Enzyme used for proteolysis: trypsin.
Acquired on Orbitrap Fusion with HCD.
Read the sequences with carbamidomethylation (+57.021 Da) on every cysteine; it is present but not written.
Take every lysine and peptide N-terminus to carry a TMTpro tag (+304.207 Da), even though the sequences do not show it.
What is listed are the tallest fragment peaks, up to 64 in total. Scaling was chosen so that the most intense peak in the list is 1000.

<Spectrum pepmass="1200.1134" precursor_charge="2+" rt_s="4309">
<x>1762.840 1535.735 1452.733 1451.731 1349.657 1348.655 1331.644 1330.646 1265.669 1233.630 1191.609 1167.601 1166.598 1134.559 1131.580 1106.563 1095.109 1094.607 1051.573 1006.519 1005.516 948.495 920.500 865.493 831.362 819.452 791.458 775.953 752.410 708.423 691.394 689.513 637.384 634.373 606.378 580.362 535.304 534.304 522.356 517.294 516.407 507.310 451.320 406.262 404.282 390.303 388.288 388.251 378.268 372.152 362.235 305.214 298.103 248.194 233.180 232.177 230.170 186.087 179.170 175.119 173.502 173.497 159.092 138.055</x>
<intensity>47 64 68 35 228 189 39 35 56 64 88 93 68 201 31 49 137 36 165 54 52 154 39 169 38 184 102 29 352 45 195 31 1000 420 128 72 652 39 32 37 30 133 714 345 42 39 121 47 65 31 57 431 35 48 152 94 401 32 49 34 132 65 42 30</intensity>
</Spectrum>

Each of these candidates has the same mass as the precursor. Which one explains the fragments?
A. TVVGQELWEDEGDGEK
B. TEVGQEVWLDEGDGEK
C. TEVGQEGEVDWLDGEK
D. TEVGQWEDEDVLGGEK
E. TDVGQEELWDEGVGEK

TEVGQEGEVDWLDGEK, option C. Matched ions (b and y): 6 for A, 14 for B, 20 for C, 12 for D and 5 for E.

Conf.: very strong, 99%
Fragment annotation: 159.092 is immonium W, 186.087 is internal-GQ, 305.214 is cleaved tag, 372.152 is internal-GQEG, 378.268 is a1, 406.262 is b1, 451.320 is y1, 507.310 is a2, 517.294 is b2-H2O, 535.304 is b2, 580.362 is y2, 606.378 is a3, 634.373 is b3, 637.384 is y3, 691.394 is b4, 752.410 is y4, 791.458 is a5, 819.452 is b5, 865.493 is y5, 920.500 is a6, 948.495 is b6, 1005.516 is b7, 1006.519 is b7 M+1, 1051.573 is y6, 1106.563 is a8, 1134.559 is b8, 1166.598 is y7, 1167.601 is y7 M+1, 1191.609 is parent-NH3++, 1233.630 is b9, 1265.669 is y8, 1330.646 is b10-H2O, 1331.644 is b10-H2O M+1, 1348.655 is b10, 1349.657 is b10 M+1, 1451.731 is y10, 1762.840 is b13